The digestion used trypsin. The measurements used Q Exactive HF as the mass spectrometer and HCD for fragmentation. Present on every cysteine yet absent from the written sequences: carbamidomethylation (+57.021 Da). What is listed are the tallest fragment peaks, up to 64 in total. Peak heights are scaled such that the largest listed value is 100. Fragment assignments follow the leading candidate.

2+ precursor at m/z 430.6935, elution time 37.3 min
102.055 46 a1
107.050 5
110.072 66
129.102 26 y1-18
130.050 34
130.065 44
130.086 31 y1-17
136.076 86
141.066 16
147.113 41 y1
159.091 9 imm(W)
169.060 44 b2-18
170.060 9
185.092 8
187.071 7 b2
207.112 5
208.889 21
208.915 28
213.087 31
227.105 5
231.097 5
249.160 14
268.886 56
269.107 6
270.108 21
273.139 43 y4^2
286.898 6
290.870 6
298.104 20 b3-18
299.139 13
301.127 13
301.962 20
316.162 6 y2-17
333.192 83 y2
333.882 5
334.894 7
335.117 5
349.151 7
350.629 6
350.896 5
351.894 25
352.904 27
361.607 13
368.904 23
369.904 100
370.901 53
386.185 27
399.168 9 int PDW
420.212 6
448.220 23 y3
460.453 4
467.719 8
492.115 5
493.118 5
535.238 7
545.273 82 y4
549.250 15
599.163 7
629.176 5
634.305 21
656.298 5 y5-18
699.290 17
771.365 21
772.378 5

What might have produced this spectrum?
EGEPDWK
How sure: confident
Other contenders: -

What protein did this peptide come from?
Protein NETWORKED 2D (NET2D, F4IJK1), residues 616 to 622; the same sequence is also encoded elsewhere (other genes: 3).

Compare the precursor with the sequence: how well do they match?
Calculation gives m/z 430.6929, hence an error of +1.5 ppm.

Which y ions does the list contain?
y1, y2, y3 and y4.

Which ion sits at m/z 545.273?
That's y4 at m/z 545.273, in other words the last 4 residues (PDWK), charge 1+.